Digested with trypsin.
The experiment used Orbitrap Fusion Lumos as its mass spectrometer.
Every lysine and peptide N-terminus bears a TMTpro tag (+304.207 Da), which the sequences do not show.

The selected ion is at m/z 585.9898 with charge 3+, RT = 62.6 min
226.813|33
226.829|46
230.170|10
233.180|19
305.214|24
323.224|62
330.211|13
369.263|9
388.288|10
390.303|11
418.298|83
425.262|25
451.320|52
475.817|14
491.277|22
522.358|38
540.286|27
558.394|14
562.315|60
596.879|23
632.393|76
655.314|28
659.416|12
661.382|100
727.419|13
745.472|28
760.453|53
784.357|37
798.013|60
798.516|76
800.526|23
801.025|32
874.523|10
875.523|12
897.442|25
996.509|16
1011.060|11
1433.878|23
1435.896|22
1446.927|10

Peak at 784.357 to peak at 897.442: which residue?
Subtraction gives 113.085, which matches the residue mass of leucine or isoleucine (L/I) (113.084).

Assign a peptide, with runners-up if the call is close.
ADAVVVLEN[Deamidated]DLHR
P(correct): 99%

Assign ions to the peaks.
661.382 → b4
562.315 → b3
760.453 → b5
784.357 → y6
655.314 → y5
540.286 → y4
425.262 → y3
897.442 → y7
305.214 → intact tag
491.277 → b2
996.509 → y8

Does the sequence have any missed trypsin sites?
No site was missed.

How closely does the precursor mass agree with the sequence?
The theoretical value, m/z 585.9902, yields a relative error of -0.7 ppm.